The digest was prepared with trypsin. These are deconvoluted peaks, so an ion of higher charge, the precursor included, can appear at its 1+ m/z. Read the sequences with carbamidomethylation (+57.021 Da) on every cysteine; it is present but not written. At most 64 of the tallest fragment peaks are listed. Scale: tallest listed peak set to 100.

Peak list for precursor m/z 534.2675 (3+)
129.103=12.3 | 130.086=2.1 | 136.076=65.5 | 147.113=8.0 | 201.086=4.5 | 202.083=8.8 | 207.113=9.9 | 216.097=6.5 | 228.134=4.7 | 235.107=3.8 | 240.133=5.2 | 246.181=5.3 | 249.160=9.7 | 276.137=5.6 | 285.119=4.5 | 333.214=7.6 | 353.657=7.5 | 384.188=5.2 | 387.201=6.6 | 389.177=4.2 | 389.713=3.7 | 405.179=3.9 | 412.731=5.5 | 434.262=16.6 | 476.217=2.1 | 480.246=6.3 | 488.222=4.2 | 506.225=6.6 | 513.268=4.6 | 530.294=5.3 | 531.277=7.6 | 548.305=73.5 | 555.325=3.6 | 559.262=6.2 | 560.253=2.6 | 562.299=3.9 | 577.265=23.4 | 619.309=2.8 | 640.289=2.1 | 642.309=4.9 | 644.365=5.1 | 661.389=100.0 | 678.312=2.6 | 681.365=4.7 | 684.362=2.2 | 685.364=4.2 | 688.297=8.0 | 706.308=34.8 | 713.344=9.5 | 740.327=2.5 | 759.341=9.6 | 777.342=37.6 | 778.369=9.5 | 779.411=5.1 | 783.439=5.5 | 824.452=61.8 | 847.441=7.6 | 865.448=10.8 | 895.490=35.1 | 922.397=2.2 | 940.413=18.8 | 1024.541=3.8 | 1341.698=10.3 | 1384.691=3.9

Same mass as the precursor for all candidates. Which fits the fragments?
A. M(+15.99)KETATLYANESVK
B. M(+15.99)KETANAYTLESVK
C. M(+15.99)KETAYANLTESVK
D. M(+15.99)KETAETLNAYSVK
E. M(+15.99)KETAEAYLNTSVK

It is E, M(+15.99)KETAEAYLNTSVK. Totals of matched b and y ions: 9 for A, 9 for B, 10 for C, 13 for D and 20 for E.

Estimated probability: 0.99
Fragment annotation:
m/z 129.103: y1-H2O+
m/z 130.086: y1-NH3+
m/z 136.076: imm. Y
m/z 147.113: y1+
m/z 201.086: internal AE
m/z 207.113: internal AY-CO
m/z 216.097: internal NT
m/z 228.134: internal LN
m/z 235.107: internal AY
m/z 246.181: y2+
m/z 276.137: b2+
m/z 333.214: y3+
m/z 353.657: b6++
m/z 389.177: b7++
m/z 405.179: b3+
m/z 412.731: y7++
m/z 434.262: y4+
m/z 488.222: b4-H2O+
m/z 506.225: b4+
m/z 513.268: b5-CH4SO+
m/z 530.294: y5-H2O+
m/z 531.277: y5-NH3+
m/z 548.305: y5+
m/z 577.265: b5+
m/z 642.309: b6-CH4SO+
m/z 644.365: y6-NH3+
m/z 661.389: y6+
m/z 678.312: b12++
m/z 688.297: b6-H2O+
m/z 706.308: b6+
m/z 713.344: b7-CH4SO+
m/z 759.341: b7-H2O+
m/z 777.342: b7+
m/z 824.452: y7+
m/z 895.490: y8+
m/z 922.397: b8-H2O+
m/z 940.413: b8+
m/z 1024.541: y9+